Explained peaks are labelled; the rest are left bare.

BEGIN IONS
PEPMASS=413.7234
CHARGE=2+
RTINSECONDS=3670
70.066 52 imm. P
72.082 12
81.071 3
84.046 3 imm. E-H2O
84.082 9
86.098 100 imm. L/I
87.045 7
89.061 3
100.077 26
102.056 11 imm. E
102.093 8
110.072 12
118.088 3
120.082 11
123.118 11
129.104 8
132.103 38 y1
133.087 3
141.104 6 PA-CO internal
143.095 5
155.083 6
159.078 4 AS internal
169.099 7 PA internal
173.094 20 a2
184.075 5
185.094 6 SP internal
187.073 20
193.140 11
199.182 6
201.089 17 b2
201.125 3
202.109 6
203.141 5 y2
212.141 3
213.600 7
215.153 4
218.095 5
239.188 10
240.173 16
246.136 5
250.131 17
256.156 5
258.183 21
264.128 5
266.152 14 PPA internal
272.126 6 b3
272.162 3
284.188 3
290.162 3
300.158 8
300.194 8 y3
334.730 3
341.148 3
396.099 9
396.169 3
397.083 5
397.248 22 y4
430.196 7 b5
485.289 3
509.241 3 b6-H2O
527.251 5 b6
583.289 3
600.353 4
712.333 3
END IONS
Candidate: AEAASPPAL
Confidence: 0.80
Also possible: VDSGAPPAL (0.15)

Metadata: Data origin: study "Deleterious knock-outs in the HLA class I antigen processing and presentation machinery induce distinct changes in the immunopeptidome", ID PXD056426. Species: Homo sapiens. Sample conditions: strain: HAP1; material: cultured cells; extract: HLA class I immunopeptides (W6/32 immunoprecipitation). These peptides were analyzed without prior protease digestion. Spectra were recorded on Q Exactive HF using HCD fragmentation.